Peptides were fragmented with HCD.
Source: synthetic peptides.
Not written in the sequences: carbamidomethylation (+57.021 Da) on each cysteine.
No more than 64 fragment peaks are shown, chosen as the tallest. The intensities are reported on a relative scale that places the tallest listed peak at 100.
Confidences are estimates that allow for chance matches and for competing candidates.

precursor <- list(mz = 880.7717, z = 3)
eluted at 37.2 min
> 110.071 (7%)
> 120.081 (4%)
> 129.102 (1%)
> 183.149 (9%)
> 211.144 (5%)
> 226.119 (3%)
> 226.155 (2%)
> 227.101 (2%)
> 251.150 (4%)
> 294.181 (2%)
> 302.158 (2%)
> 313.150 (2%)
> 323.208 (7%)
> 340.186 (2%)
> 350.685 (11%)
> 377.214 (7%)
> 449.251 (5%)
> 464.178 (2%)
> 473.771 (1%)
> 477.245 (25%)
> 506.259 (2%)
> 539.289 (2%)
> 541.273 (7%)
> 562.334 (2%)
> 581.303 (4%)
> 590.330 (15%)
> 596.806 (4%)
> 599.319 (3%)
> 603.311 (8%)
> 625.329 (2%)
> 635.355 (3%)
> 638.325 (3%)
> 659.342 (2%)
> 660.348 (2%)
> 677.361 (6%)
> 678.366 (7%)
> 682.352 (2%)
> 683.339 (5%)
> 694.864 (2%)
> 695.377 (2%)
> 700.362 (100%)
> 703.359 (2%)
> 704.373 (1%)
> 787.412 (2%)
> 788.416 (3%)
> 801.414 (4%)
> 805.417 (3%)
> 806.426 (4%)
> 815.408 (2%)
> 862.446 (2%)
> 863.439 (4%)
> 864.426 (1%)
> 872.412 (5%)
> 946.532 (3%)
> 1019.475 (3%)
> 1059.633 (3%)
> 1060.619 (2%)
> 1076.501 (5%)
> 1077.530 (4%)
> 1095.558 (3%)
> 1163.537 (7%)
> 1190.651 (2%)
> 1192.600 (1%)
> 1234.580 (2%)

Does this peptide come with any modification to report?
No modification to report.

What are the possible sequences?
LPPKPQSPTLMDTASGFGDPPETRT
Confidence: very strong

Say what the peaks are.
377.214 [y3], 506.259 [y4], 603.311 [y5], 302.158 [y5++], 700.362 [y6], 350.685 [y6++], 872.412 [y8], 1019.475 [y9], 1076.501 [y10], 1163.537 [y11], 1234.580 [y12], 211.144 [b2], 946.532 [b9], 473.771 [b9++], 1059.633 [b10], 1190.651 [b11], 682.352 [y6-H2O], 683.339 [y6-NH3], 694.864 [b13-H2O++], 183.149 [a2], 226.119 [internal-PQ], 226.155 [internal-PK], 227.101 [internal-PE], 313.150 [internal-PQS], 323.208 [internal-PPK], 581.303 [internal-PPETR], 635.355 [internal-PPKPQS], 120.081 [imm(F)]

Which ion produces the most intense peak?
Identity of m/z 700.362: y6 - the last 6 residues (PPETRT), charge 1+.

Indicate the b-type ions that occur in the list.
b2, b9, b10 and b11.